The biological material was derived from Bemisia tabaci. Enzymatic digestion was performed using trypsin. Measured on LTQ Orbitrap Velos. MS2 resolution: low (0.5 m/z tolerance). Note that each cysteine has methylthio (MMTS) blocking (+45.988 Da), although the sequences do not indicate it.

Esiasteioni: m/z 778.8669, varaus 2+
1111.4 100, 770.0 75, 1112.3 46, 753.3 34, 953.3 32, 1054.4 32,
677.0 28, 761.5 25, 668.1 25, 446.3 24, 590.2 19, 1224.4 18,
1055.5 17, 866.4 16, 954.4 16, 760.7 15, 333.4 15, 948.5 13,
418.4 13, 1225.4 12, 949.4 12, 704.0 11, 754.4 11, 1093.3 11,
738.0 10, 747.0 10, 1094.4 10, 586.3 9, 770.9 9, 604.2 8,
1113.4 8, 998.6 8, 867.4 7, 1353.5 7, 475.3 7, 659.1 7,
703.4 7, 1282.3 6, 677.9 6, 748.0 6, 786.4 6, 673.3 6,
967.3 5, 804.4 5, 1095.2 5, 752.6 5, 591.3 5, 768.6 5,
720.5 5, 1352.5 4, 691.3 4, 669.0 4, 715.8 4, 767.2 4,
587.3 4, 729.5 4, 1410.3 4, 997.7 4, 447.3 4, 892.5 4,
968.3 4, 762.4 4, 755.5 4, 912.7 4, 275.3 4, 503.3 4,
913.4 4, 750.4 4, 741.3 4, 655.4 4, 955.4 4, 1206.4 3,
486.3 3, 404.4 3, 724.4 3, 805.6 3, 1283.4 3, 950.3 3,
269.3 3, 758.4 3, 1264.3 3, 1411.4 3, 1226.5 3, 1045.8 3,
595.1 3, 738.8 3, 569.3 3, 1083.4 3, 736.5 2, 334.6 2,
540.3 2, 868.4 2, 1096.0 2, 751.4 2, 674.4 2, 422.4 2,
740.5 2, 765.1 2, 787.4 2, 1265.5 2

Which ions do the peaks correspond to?
y3+ (275.3), b4+ (446.3), b4+ M+1 (447.3), b5-NH3+ (486.3), b5+ (503.3), b6-H2O+ (586.3), y6+ (590.2), y6+ M+1 (591.3), b6+ (604.2), y13-H2O++ (668.1), b7-H2O+ (673.3), y13++ (677.0), b7+ (691.3), y7+ (753.3), y7+ M+1 (754.4), parent-H2O++ (770.0), b8-H2O+ (786.4), b8+ (804.4), y8+ (866.4), y8+ M+1 (867.4), y9+ (953.3), y9+ M+1 (954.4), b9+ (967.3), b9+ M+1 (968.3), y10+ (1054.4), y10+ M+1 (1055.5), y11+ (1111.4), y11+ M+1 (1112.3), y12+ (1224.4), y12+ M+1 (1225.4)

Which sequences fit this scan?
GM[Oxidation]QIGTSLYDAEGAK
Reliability: 99%

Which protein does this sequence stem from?
Phosphoglycerate kinase (BEMITA_LOCUS3246, A0A7S5HFZ0), residues 248 to 262.

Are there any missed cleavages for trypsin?
Zero missed sites.

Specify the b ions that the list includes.
b4, b5, b6, b7, b8 and b9.

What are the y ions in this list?
y3, y6, y7, y8, y9, y10, y11, y12 and y13.